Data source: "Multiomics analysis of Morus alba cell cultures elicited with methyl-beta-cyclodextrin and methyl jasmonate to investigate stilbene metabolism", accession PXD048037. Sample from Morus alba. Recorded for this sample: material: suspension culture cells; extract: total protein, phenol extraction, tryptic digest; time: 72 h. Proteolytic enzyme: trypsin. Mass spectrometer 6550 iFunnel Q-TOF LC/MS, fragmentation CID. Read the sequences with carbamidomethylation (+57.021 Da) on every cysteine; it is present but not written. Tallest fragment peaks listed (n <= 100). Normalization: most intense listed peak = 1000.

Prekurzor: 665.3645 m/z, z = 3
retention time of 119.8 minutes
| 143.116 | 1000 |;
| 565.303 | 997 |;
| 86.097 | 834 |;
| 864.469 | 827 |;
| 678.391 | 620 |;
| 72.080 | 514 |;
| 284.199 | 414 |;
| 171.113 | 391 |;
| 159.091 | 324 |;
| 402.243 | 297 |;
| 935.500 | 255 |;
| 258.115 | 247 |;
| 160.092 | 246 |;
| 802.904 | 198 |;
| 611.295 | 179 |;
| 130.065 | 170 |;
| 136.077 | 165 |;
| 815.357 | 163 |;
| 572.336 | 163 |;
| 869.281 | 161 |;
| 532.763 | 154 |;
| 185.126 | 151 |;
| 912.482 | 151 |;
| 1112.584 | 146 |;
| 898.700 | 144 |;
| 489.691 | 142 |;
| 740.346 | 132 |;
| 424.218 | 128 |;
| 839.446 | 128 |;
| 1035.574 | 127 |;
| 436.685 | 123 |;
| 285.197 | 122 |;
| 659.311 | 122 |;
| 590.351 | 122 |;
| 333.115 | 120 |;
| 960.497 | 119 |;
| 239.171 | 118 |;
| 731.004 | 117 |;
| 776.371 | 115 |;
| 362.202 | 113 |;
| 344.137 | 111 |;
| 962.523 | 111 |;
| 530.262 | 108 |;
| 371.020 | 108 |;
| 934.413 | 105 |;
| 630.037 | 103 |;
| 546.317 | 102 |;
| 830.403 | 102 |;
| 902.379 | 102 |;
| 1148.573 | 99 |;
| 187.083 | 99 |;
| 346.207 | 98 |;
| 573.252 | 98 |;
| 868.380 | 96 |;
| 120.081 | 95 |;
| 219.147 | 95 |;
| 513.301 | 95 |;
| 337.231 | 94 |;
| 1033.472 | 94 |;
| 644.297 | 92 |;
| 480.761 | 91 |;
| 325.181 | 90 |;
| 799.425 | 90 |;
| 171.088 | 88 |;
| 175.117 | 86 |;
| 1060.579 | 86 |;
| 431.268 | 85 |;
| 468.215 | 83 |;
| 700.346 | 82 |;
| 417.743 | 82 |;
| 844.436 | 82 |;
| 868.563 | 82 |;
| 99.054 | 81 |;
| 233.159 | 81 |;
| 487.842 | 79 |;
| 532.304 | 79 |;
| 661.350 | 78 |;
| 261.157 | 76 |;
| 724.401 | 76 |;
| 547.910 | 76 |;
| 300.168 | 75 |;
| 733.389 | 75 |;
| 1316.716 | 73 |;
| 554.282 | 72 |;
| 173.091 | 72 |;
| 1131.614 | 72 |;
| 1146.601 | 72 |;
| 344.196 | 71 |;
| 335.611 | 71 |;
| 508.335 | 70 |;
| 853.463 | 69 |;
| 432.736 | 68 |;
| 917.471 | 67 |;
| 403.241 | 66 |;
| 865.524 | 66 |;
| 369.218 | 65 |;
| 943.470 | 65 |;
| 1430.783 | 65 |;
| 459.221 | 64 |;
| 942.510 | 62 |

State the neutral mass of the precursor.
With 1.00728 as the proton mass, (m/z − 1.00728) × 3 = 1993.072 Da.

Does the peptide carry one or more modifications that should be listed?
Negative.

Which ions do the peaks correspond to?
ion	m/z
a2	143.12
y4	565.30
Imm-L/I	86.10
y6	864.47
y5	678.39
Imm-V	72.08
b3	284.20
b2	171.11
Imm-W	159.09
y3	402.24
y7	935.50
Imm-Y	136.08
internal AL	185.13
y15^2	912.48
b11-H2O	1112.58
y6-NH3^2	424.22
b9	960.50
internal IFT	362.20
Imm-F	120.08
y1	175.12
b4	431.27
b5	532.30
y5-NH3	661.35
internal IF	261.16
internal WL	300.17
internal TA	173.09
y9-NH3	1146.60
internal IFT-H2O	344.20
y6^2	432.74

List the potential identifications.
GIIFTALDEVAWLYNIR (confidence 99%)

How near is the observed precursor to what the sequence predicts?
Taking 665.3630 as the calculated m/z, the error equals +2.2 ppm.

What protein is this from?
Putative Xaa-Pro aminopeptidase P (L484_009039, W9RAY7, Morus notabilis), residues 188 to 204.